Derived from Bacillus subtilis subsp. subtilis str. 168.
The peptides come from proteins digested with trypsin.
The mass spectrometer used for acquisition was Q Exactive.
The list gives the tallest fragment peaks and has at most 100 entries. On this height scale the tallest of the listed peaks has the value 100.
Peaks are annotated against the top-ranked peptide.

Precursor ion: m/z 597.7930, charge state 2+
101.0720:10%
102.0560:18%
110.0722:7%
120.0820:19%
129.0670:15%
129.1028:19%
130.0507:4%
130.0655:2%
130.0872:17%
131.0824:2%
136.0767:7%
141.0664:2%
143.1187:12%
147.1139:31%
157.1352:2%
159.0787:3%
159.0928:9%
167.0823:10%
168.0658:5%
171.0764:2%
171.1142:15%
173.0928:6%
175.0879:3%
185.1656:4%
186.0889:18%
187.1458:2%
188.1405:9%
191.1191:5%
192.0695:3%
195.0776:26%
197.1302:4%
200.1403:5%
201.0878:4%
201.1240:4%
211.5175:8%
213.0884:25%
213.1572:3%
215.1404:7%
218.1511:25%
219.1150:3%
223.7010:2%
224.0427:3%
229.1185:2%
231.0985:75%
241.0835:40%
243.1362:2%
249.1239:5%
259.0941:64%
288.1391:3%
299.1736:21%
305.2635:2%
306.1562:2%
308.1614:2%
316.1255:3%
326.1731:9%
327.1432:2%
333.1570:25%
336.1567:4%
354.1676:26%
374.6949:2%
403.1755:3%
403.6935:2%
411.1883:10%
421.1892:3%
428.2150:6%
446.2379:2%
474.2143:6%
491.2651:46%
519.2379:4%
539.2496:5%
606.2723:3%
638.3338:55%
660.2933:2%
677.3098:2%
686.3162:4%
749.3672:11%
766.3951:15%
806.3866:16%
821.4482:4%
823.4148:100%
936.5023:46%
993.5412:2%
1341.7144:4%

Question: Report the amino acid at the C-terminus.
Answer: Lysine, written K.

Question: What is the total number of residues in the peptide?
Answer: Its length is 10 residues.

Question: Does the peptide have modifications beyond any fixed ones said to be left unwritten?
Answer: No, there is none to report.

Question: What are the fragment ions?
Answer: 101.07 = imm(Q), 102.06 = a1, 120.08 = imm(F), 129.10 = y1-H2O, 130.09 = y1-NH3, 131.08 = internal-SA-CO, 141.07 = internal-SA-H2O, 143.12 = internal-LG-CO, 147.11 = y1, 159.08 = internal-SA, 159.09 = imm(W), 171.11 = internal-LG, 186.09 = internal-GQ, 200.14 = y2-H2O, 201.12 = y2-NH3, 215.14 = internal-EL-CO, 218.15 = y2, 231.10 = a2, 241.08 = b2-H2O, 243.14 = internal-EL, 259.09 = b2, 299.17 = internal-LGQ, 333.16 = internal-GQF, 354.17 = b3-H2O, 374.69 = y6-H2O^2, 403.69 = y7-NH3^2, 411.19 = b4-H2O, 421.19 = internal-FWS, 428.22 = internal-ELGQ, 491.27 = y4, 519.24 = internal-GQFW, 539.25 = b5-H2O, 638.33 = y5, 686.32 = b6-H2O, 749.37 = y6-NH3, 766.40 = y6, 806.39 = y7-NH3, 823.41 = y7, 936.50 = y8

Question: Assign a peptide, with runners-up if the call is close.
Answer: EELGQFWSAK
Est. probability: 99%

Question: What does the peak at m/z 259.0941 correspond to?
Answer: Peak at m/z 259.0941, assigned b2: the first 2 residues (EE), charge 1+.

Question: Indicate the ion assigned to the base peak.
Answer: That's y7 at m/z 823.4148, in other words the last 7 residues (GQFWSAK), charge 1+.